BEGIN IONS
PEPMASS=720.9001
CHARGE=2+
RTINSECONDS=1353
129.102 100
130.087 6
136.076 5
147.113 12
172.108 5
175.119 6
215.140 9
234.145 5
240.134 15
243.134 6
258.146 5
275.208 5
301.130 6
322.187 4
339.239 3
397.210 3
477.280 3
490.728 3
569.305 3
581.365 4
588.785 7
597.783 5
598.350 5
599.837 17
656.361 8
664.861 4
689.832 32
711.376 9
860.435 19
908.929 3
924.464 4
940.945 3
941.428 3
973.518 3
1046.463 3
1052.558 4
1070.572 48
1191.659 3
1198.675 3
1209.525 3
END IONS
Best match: LEKPLPETEEKK
Match probability: 99%
Other contenders: -
Theoretical neutral mass: 1439.7872 Da; Precursor mass error: -1.0 ppm; Matched intensity: 61%; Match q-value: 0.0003; Protein: Remodeling and spacing factor 1 (Rsf1, E9PWW9); Residues: 300-311; Organism: Mus musculus; Order not fixed by the main ion series: L1-E2, P6-E10
Explained peaks: y1-H2O = 129.102, y9 = 1070.572, y7 = 860.435, y10++ = 599.837, y1 = 147.113, a2 = 215.140, b2 = 243.134, y1-NH3 = 130.087, y2 = 275.208, y9-H2O = 1052.558, b5 = 581.365, y10 = 1198.675, int KPL = 339.239, y8 = 973.518
Probable second peptide in the scan: SIRPDNM[+15.9949]SEYSK, 2+, precursor 721.83. Ions: y2 = 234.145, y3 = 397.210, b5 = 569.305, b9 = 1046.463, b10 = 1209.525

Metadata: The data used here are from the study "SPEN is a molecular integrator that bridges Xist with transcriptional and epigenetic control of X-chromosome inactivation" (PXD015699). The sample analysed here came from Mus musculus. The sample: material: nuclear extract; extract: GFP-trap immunoprecipitate. Enzyme: trypsin. Data were collected with HCD fragmentation on Q Exactive HF-X.